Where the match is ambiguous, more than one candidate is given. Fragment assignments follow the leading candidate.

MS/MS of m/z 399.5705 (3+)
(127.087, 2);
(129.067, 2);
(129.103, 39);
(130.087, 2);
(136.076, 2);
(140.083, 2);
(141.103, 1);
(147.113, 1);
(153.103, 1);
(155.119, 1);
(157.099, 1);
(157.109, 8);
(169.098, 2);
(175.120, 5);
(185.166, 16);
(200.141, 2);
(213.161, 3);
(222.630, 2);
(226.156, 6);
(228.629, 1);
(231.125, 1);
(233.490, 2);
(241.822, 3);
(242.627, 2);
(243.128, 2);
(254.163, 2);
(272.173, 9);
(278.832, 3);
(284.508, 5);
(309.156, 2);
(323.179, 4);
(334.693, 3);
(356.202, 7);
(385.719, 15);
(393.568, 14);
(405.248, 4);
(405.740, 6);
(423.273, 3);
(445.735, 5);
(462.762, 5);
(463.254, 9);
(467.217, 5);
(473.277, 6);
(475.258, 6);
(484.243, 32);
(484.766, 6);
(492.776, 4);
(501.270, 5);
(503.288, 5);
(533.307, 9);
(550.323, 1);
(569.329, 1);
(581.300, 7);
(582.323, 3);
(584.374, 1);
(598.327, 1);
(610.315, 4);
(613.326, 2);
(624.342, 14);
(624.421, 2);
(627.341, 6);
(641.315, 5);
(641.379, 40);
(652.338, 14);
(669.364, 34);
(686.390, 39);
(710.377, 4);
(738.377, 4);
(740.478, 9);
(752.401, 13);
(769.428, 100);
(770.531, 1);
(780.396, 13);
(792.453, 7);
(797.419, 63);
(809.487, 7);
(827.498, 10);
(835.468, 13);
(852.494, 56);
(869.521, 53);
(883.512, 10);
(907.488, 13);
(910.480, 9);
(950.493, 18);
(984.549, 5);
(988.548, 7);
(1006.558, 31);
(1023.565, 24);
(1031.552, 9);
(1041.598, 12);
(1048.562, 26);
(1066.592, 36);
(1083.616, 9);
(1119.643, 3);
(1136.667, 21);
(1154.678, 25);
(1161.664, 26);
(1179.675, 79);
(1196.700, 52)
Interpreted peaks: y1-H2O (157.109); y1 (175.120); a2 (185.166); b2 (213.161); y2-H2O (254.163); y2 (272.173); precursor-H2O+++ (393.568); y7++ (492.776); b8-NH3++ (503.288); y8-H2O++ (533.307); y4 (584.374); y5 (740.478); b6-NH3 (752.401); b6 (769.428); y6-NH3 (852.494); y6 (869.521); y7 (984.549); y8-NH3 (1066.592); y8 (1083.616); precursor (1196.700)
Sequence: IVDERRRPR
ID confidence: 99%
Other possibilities: none
Molecular formula: C49H89N21O14; Monoisotopic mass: 1195.6898 Da; Intensity explained: 33%; Backbone bonds with an ion: 8 of 8; Protein: E3 ubiquitin-protein ligase RNF4 (RNF4, P78317); Location: 69-77; Order not fixed by the main ion series: none

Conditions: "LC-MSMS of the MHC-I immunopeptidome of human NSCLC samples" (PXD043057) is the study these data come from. The sample is from Homo sapiens. Experimental condition: material: lung tumor tissue; clinical group: non-small cell lung carcinoma; extract: MHC class I immunoprecipitation (W6/32), eluted peptides. Sample preparation did not include digestion with a protease. Measurements were performed with orbitrap as the instrument.